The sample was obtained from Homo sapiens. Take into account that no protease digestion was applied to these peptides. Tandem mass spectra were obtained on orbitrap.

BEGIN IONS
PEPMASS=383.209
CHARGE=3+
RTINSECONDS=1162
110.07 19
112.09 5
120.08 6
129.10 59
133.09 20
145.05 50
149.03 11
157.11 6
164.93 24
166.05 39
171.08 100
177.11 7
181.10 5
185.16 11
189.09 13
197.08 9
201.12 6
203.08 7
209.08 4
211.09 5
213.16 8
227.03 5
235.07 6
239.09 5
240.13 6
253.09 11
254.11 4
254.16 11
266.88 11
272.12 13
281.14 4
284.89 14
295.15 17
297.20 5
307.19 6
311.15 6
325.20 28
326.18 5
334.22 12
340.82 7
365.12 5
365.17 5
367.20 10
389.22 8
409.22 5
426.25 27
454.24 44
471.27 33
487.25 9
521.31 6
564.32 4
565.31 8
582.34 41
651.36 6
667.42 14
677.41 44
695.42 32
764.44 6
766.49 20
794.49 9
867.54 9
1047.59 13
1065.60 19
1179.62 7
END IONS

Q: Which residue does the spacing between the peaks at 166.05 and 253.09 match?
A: The difference is 87.04, which corresponds to serine (S), residue mass 87.03.

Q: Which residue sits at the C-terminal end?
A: Methionine (M).

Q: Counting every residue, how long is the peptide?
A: Its length is 10 residues.

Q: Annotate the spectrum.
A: 454.24 b_4+, 677.41 b_6-H2O+, 582.34 b_5+, 166.05 y_1+, 695.42 b_6+, 325.20 b_3+, 426.25 a_4+, 766.49 a_7+, 667.42 a_6+, 189.09 y_2-CH4SO+, 254.16 b_2+, 253.09 y_2+, 794.49 b_7+, 487.25 y_9-H2O++, 565.31 b_5-NH3+, 235.07 y_2-H2O+, 307.19 b_3-H2O+, 112.09 imm. R-NH3, 297.20 a_3+, 564.32 b_5-H2O+

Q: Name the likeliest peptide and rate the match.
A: RPAEKLVTSM[+15.9949]
Certainty: 99%

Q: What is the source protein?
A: Laminin subunit beta-3 (LAMB3, Q13751), residues 1023 to 1032.

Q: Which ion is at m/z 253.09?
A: Assignment for m/z 253.09: y_2+, i.e. the last 2 residues (SM), charge 1+.